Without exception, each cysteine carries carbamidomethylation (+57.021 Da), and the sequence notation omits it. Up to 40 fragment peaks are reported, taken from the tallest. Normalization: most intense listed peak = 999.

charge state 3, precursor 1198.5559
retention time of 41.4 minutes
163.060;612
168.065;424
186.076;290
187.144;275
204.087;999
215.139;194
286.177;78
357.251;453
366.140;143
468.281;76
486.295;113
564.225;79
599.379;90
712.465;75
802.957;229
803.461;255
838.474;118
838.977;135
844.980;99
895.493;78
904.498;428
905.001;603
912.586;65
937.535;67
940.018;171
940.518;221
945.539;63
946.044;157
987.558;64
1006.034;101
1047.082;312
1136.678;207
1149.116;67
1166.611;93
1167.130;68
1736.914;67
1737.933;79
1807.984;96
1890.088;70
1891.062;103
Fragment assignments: y3 = 357.251, y4 = 486.295, y5 = 599.379, y6 = 712.465, y15^2 = 802.957, y16^2 = 838.474, b2 = 215.139, b3 = 286.177, y4-18 = 468.281, a2 = 187.144, HexNAc-2H2O = 168.065, HexNAc-H2O = 186.076, HexNAc = 204.087, HexHexNAc = 366.140, Y0^2 = 945.539, Y1^2 = 1047.082, Y0 = 1890.088, y15^2 isotope = 803.461, y16^2 isotope = 838.977, Y0^2 isotope = 946.044
Best match: TIAPGSN(HexNAc2Hex8)VSHTIILEPLK as its M+1 isotope (confidence 90%)
Mods: an N-glycan of composition HexNAc2Hex8 on N7; Elemental formula: C149H250N24O76; Share of listed intensity explained: 57%; Measured neutral mass: 3592.646 Da (M+1 peak)

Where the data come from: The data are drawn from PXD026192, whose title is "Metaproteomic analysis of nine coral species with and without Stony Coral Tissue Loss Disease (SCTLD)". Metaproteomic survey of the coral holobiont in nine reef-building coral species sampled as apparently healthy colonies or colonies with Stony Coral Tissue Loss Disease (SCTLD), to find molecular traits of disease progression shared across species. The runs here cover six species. Experimental condition: organism: Meandrina meandrites; material: coral nubbin (tissue with skeleton). The proteins had been digested by trypsin. Instrument: Orbitrap Fusion Lumos.